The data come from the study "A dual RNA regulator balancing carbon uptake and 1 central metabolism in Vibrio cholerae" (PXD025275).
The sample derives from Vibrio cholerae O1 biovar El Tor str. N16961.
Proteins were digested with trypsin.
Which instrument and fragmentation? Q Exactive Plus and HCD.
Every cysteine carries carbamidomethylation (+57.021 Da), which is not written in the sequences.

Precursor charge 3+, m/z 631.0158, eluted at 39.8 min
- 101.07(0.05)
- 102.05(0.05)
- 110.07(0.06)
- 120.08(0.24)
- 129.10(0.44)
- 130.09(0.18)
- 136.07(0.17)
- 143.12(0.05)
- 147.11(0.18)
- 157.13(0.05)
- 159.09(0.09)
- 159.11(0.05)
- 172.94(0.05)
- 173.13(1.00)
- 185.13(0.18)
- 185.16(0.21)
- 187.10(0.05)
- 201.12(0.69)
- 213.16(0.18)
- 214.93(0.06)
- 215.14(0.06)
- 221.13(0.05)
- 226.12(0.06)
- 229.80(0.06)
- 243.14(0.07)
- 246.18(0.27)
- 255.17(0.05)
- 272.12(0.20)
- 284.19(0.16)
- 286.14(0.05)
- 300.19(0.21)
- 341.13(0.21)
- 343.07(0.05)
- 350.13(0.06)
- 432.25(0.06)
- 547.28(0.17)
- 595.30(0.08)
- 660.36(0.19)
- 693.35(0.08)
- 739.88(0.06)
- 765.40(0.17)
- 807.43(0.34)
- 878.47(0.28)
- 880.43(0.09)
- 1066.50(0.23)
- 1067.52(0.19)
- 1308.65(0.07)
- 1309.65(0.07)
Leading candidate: SIVIAVNKWDGLSFDVK
Match probability: 99%
Chemical formula: C88H139N21O25; Calculated mass: 1890.0251 Da; Matched intensity: 65%; Cleavages seen: 10 of 16; Order not fixed by the main ion series: S1-I2, A5-V6, N7-K8, G11-L12, S13-D15
Annotation:
m/z 147.11: y_1+
m/z 246.18: y_2+
m/z 595.30: y_5+
m/z 765.40: y_7+
m/z 880.43: y_8+
m/z 1066.50: y_9+
m/z 1308.65: y_11+
m/z 739.88: y_13++
m/z 201.12: b_2+
m/z 300.19: b_3+
m/z 129.10: y_1-H2O+
m/z 130.09: y_1-NH3+
m/z 173.13: a_2+
m/z 157.13: int. IA-CO
m/z 185.13: int. IA
m/z 185.16: int. IV-CO
m/z 213.16: int. IV
m/z 243.14: int. NK
m/z 284.19: int. VIA
m/z 286.14: int. DGL
m/z 350.13: int. SFD
m/z 120.08: F immonium
m/z 159.09: W immonium
m/z 1309.65: y_11+ isotope